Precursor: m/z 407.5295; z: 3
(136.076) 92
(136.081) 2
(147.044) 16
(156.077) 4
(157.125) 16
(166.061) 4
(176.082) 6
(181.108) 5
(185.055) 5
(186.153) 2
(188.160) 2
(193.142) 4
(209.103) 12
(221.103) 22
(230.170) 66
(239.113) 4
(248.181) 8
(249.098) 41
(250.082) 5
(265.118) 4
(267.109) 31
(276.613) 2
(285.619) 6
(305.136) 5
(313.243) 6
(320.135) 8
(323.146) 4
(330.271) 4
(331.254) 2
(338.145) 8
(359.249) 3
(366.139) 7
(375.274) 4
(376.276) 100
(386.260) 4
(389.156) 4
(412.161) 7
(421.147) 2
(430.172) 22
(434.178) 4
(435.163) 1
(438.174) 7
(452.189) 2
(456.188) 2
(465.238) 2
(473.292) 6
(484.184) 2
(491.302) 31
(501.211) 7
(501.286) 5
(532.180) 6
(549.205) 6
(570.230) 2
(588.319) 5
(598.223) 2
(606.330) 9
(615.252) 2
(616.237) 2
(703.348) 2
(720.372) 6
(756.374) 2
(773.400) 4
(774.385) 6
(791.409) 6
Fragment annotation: 376.28 -> y1 +K[+229.1629]; 491.30 -> y2 +D; 606.33 -> y3 +D; 720.37 -> y4 +N; 791.41 -> y5 +A; 430.17 -> b3 +YEH; 501.21 -> b4 +A; 615.25 -> b5 +N; 359.25 -> y1-17; 473.29 -> y2-18; 588.32 -> y3-18; 703.35 -> y4-17; 773.40 -> y5-18; 774.39 -> y5-17; 412.16 -> b3-18; 598.22 -> b5-17; 265.12 -> a2; 181.11 -> int HA-28; 209.10 -> int HA; 239.11 -> int EH-28; 249.10 -> int EH-18; 267.11 -> int EH; 320.14 -> int EHA-18; 323.15 -> int HAN; 338.15 -> int EHA; 438.17 -> int HAND; 452.19 -> int EHAN; 136.08 -> Imm-Y; 230.17 -> intact tag
Putative peptide: YEHANDDK[+229.1629] (confidence 0.99)
Elemental formula: C49[13C]4H78N13[15N]O19
Precursor error: -0.4 ppm
Share of listed intensity explained: 74%
Bonds covered: 5 of 7
Taxon: Homo sapiens
Neutral mass: 1219.567 Da

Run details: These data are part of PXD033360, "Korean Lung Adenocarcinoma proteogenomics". organism=Homo sapiens. The sample: material: lung tissue; clinical group: never-smoker lung adenocarcinoma without EGFR or ALK alteration; extract: tryptic peptides, high-pH reversed-phase fraction, global proteome; fraction: 16. Enzyme used for proteolysis: trypsin. Which instrument and fragmentation? Q Exactive and HCD.